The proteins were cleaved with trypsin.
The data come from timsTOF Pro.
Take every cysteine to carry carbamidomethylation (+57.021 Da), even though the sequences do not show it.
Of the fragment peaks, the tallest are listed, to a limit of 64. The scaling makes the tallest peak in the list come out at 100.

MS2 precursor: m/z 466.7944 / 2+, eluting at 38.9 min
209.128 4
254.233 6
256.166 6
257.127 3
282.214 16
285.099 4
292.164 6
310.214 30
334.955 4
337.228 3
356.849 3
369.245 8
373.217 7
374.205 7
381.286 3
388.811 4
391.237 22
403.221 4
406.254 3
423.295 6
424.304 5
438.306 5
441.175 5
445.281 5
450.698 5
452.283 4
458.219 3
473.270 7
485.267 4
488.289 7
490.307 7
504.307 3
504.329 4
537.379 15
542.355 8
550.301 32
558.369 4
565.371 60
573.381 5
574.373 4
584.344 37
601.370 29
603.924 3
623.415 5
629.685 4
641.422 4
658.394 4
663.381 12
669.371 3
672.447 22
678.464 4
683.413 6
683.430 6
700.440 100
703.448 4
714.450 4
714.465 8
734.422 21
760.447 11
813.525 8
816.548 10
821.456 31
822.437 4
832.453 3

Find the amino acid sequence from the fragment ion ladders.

The precursor sits at m/z 466.7944 with charge 2+, so the neutral mass is 931.574 Da.

b ladder, read from the N-terminal end, beginning with a proton (1.007):
b2 292.164: +291.157 = maybe K + Y; order not shown
b3 391.237: +99.073 = V
b4 488.289: +97.052 = P
b5 601.370: +113.081 = L/I
b6 700.440: +99.070 = V
b7 813.525: +113.085 = L/I
Between the last b ion and the whole peptide (MH+ - H2O): 101.05 = T

These steps get as far as <gap 291.157>VPLVLT, leaving the gaps open. I and L are not distinguished.

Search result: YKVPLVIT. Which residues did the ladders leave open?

YK accounts for the 291.157 gap (calc. 291.158).
Total: 931.574 Da calculated, 931.574 Da from the precursor.

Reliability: 99%
Marked peaks: b2 at 292.164, internal-VPL at 310.214, b3-H2O at 373.217, b3-NH3 at 374.205, b3 at 391.237, internal-PLVI at 423.295, internal-KVPL at 438.306, b4 at 488.289, y5 at 542.355, b5-NH3 at 584.344, b5 at 601.370, y6-H2O at 623.415, y6 at 641.422, a6 at 672.447, b6-NH3 at 683.413, b6 at 700.440, b7 at 813.525